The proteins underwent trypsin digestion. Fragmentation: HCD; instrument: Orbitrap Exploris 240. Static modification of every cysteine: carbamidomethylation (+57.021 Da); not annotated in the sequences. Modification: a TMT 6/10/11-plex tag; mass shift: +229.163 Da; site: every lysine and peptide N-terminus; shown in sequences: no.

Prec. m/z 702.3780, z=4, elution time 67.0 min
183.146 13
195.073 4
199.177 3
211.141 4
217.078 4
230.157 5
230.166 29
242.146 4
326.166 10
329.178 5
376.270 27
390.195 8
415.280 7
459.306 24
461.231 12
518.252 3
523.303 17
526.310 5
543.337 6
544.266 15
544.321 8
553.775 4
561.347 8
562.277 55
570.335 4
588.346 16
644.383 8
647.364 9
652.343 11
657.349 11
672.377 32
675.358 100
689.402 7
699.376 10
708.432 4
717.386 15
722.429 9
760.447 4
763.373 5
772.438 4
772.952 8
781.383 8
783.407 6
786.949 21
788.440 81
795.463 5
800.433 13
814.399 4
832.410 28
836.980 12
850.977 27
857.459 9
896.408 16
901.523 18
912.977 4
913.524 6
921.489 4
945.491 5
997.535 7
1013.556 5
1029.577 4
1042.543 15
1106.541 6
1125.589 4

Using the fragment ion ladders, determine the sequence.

The precursor at m/z 702.3780, charge 4+, has a neutral mass of 2805.483 Da.

y ions read from the C-terminal end; the starting point is water plus a proton (19.018):
y1 376.270: +357.252 = K(+229.16)
y2 523.303: +147.033 = M(+15.99)
y3 652.343: +129.040 = E
y4 781.383: +129.040 = E
y5 896.408: +115.025 = D
y7 1106.541: +210.133 = maybe L/I + P; order not shown
Gap from the last y ion to MH+: 1699.95 = an unresolved gap

b series, reading in from the N-terminus, initial value a proton (1.007):
b1 390.195: +389.188 = C(+57.02) with the terminal +229.16
b2 461.231: +71.036 = A
b3 562.277: +101.046 = T
b4 675.358: +113.081 = L/I
b5 788.440: +113.082 = L/I
b6 901.523: +113.083 = L/I
b7 1029.577: +128.054 = Q

The complement of y 1106.541 lies 671.38 from b 1029.577: an unresolved gap

Reading, N- to C-terminus: CATLLLQ[671.38 Da][210.133 Da]DEEM[+15.9949]K (unresolved stretches are given as masses). Mass does not tell L from I, so L stands for either.

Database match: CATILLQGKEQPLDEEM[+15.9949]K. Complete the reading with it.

671.38: GK[+229.1629]EQ, 671.381 by calculation
210.133: PL, 210.137 by calculation
Total: 2805.522 Da calculated, 2805.483 Da from the precursor.

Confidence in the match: very strong
Ion assignments: 675.358: b4, 788.440: b5, 562.277: b3, 672.377: internal QGKE, 230.166: whole tag, 832.410: y5-CH4SO, 376.270: y1, 850.977: b11++, 459.306: y2-CH4SO, 786.949: b10++, 901.523: b6, 523.303: y2, 588.346: y3-CH4SO, 896.408: y5, 1042.543: y7-CH4SO, 717.386: y4-CH4SO, 544.266: b3-H2O, 183.146: internal PL-CO, 461.231: b2, 657.349: b4-H2O, 652.343: y3, 326.166: internal PLD, 722.429: b9++, 647.364: a4, 544.321: internal GKE, 781.383: y4, 390.195: b1, 415.280: internal GK, 1106.541: y7, 543.337: internal QGK, 945.491: y6-CH4SO, 526.310: internal GKE-H2O, 763.373: y4-H2O, 1013.556: b14++, 242.146: internal LQ, 1029.577: b7, 211.141: internal PL, 760.447: a5, 553.775: y7++